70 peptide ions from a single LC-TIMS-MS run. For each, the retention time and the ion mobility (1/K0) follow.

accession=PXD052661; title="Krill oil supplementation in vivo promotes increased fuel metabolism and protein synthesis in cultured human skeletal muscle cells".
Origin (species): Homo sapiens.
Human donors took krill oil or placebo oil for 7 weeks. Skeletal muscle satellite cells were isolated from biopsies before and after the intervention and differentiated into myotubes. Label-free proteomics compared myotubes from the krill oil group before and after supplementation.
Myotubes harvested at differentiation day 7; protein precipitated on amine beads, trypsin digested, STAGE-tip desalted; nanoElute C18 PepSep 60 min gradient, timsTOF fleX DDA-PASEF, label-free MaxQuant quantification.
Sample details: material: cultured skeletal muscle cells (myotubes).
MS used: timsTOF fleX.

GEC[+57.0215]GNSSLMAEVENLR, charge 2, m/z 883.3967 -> 1/K0 0.992, RT 34.1 min
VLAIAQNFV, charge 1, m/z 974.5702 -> 1/K0 1.275, RT 42.6 min
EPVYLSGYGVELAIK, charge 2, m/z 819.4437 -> 1/K0 0.997, RT 41.2 min
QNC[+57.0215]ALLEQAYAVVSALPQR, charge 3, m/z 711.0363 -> 1/K0 0.907, RT 53.5 min
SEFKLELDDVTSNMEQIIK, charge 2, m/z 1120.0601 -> 1/K0 1.133, RT 49.0 min
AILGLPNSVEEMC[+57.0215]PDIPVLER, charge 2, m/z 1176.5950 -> 1/K0 1.150, RT 54.3 min
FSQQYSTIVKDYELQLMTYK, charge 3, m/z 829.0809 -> 1/K0 0.868, RT 43.4 min
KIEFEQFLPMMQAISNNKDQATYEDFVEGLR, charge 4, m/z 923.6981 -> 1/K0 0.969, RT 55.3 min
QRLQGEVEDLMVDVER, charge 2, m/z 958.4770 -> 1/K0 1.056, RT 33.4 min
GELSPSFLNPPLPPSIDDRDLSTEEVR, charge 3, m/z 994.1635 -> 1/K0 0.950, RT 44.8 min
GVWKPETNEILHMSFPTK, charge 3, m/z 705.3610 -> 1/K0 0.875, RT 33.6 min
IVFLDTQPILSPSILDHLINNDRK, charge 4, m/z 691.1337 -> 1/K0 0.859, RT 54.8 min
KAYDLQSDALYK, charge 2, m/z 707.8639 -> 1/K0 0.905, RT 18.2 min
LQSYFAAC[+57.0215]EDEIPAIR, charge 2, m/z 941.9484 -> 1/K0 1.037, RT 36.3 min
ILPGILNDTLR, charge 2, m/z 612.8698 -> 1/K0 0.868, RT 36.9 min
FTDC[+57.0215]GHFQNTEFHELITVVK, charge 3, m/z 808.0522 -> 1/K0 0.935, RT 32.8 min
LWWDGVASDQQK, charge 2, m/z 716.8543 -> 1/K0 0.923, RT 31.1 min
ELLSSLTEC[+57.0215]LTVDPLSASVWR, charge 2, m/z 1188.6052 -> 1/K0 1.163, RT 58.2 min
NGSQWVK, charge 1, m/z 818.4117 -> 1/K0 1.186, RT 8.8 min
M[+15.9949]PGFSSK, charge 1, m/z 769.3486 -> 1/K0 1.153, RT 12.7 min
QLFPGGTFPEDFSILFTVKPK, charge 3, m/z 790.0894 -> 1/K0 0.942, RT 56.8 min
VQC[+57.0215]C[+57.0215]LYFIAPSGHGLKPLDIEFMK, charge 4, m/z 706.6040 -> 1/K0 0.883, RT 45.7 min
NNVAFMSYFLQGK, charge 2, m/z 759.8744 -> 1/K0 0.955, RT 44.6 min
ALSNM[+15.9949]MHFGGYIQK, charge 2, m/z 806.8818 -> 1/K0 0.979, RT 22.3 min
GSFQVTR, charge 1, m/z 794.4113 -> 1/K0 1.167, RT 10.5 min
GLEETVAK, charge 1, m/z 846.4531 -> 1/K0 1.225, RT 10.9 min
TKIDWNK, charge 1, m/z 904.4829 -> 1/K0 1.251, RT 9.2 min
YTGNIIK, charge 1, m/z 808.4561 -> 1/K0 1.188, RT 11.8 min
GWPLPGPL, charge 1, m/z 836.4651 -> 1/K0 1.209, RT 50.8 min
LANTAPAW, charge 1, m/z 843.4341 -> 1/K0 1.203, RT 24.9 min
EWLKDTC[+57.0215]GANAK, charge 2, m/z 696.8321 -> 1/K0 0.897, RT 12.0 min
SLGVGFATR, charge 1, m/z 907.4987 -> 1/K0 1.272, RT 20.9 min
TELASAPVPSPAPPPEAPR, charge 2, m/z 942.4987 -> 1/K0 1.010, RT 26.5 min
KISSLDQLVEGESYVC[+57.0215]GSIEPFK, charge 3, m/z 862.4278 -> 1/K0 0.879, RT 43.9 min
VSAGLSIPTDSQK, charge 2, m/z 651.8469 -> 1/K0 0.873, RT 21.0 min
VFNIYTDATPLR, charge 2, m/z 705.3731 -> 1/K0 0.912, RT 33.4 min
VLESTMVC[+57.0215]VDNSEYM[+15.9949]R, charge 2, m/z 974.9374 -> 1/K0 1.014, RT 25.1 min
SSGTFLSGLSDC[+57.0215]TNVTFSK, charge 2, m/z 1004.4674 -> 1/K0 1.082, RT 37.3 min
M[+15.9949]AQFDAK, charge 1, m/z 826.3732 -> 1/K0 1.198, RT 7.7 min
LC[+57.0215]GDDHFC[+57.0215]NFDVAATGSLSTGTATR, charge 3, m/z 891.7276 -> 1/K0 0.905, RT 30.7 min
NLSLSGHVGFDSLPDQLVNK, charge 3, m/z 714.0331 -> 1/K0 0.863, RT 38.2 min
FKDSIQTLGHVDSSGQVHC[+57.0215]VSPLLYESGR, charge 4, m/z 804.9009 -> 1/K0 0.929, RT 29.0 min
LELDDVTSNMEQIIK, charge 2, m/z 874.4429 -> 1/K0 1.015, RT 46.3 min
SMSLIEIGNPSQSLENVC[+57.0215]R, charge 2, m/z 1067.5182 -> 1/K0 1.112, RT 40.0 min
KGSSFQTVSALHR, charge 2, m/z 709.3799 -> 1/K0 0.902, RT 11.6 min
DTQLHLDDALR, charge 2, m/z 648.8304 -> 1/K0 0.886, RT 24.4 min
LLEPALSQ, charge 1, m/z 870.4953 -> 1/K0 1.235, RT 27.4 min
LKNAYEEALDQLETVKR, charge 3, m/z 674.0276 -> 1/K0 0.858, RT 30.4 min
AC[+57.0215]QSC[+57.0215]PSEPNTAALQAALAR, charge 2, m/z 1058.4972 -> 1/K0 1.087, RT 29.1 min
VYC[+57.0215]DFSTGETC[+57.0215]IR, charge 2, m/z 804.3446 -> 1/K0 0.943, RT 22.1 min
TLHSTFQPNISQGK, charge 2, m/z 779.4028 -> 1/K0 0.934, RT 15.6 min
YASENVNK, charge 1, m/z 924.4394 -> 1/K0 1.265, RT 2.5 min
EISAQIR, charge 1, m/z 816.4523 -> 1/K0 1.184, RT 11.7 min
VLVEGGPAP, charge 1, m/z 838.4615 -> 1/K0 1.218, RT 22.2 min
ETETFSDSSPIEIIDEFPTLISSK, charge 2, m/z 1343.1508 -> 1/K0 1.254, RT 60.4 min
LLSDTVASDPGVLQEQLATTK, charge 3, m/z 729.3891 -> 1/K0 0.873, RT 36.1 min
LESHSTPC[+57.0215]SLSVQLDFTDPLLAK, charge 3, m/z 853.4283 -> 1/K0 0.908, RT 44.5 min
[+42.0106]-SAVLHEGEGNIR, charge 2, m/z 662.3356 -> 1/K0 0.886, RT 25.3 min
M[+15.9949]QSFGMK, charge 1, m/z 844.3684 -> 1/K0 1.214, RT 10.4 min
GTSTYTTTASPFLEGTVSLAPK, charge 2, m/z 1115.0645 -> 1/K0 1.118, RT 39.4 min
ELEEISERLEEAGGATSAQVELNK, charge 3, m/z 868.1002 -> 1/K0 1.026, RT 33.5 min
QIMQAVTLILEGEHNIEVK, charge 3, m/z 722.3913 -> 1/K0 0.917, RT 48.9 min
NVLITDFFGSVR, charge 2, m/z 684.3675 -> 1/K0 0.877, RT 47.7 min
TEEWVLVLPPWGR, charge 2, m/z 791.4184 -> 1/K0 0.923, RT 54.7 min
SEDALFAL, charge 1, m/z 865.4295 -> 1/K0 1.228, RT 45.0 min
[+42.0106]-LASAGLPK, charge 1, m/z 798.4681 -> 1/K0 1.187, RT 14.4 min
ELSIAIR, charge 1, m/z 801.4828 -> 1/K0 1.185, RT 23.0 min
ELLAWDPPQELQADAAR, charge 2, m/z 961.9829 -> 1/K0 1.136, RT 45.4 min
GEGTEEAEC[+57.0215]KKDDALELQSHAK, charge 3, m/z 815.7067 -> 1/K0 0.931, RT 11.1 min
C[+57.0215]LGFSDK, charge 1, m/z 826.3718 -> 1/K0 1.190, RT 13.9 min